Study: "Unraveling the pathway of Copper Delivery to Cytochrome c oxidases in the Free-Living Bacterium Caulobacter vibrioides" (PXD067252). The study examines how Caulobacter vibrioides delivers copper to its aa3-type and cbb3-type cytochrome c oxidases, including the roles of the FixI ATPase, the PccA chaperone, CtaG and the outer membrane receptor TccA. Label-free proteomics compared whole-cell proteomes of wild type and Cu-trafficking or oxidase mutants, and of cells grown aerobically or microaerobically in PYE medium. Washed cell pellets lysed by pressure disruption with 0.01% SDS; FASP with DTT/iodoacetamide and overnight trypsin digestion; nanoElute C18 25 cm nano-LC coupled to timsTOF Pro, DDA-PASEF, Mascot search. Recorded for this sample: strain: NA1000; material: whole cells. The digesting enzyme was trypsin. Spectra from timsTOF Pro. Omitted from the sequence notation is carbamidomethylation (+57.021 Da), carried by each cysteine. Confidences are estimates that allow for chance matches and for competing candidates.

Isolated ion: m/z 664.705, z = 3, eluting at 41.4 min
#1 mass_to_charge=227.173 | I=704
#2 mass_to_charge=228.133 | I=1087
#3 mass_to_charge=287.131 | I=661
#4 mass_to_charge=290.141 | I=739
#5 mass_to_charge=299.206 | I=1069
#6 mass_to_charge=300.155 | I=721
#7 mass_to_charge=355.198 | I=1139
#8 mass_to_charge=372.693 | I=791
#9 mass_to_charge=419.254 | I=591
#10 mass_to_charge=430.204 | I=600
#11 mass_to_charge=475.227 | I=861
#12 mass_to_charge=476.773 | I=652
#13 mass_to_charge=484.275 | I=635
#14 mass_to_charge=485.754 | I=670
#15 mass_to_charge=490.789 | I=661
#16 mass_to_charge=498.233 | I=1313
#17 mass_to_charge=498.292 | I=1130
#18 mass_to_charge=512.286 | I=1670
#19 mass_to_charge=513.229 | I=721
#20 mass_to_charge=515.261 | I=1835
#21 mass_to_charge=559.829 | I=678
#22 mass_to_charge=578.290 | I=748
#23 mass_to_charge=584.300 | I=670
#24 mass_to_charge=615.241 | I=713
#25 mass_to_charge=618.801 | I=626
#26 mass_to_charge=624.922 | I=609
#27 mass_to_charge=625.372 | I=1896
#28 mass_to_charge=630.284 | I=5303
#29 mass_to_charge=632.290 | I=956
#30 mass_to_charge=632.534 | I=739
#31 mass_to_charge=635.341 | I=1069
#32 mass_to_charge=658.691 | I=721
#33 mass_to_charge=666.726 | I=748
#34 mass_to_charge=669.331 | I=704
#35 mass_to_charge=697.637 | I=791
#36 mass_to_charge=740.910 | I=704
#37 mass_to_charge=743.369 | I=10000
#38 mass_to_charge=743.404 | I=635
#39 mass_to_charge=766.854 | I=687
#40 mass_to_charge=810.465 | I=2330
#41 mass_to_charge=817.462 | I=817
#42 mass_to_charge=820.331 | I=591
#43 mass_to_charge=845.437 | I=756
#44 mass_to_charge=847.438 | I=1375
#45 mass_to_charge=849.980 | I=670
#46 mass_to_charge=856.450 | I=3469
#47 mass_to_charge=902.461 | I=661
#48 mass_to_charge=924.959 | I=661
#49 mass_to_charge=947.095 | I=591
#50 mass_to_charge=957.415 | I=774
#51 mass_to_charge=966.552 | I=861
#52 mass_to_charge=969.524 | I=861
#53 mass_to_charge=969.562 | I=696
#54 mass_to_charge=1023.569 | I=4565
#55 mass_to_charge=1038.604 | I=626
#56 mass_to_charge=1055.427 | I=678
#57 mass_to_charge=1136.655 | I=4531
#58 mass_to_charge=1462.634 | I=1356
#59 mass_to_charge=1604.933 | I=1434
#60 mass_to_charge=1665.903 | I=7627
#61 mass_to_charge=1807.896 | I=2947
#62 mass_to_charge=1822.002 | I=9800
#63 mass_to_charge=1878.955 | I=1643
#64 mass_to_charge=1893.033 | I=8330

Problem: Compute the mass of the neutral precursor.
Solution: 1991.093 Da, which is the difference m/z − 1.00728 multiplied by 3.

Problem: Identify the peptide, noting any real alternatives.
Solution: VAGVWRPGSLLILDDQPR
Estimated probability: 99%
Alternatives: none

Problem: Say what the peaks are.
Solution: int LL 227.173, b3 228.133, int PGSL 355.198, y4-NH3 498.233, b10++ 512.286, y4 515.261, b11-H2O++ 559.829, b12++ 625.372, y5 630.284, p-H2O+++ 658.691, y6 743.369, y7 856.450, y8 969.524, b10 1023.569, b11 1136.655, y14 1665.903, y16 1822.002, y17 1893.033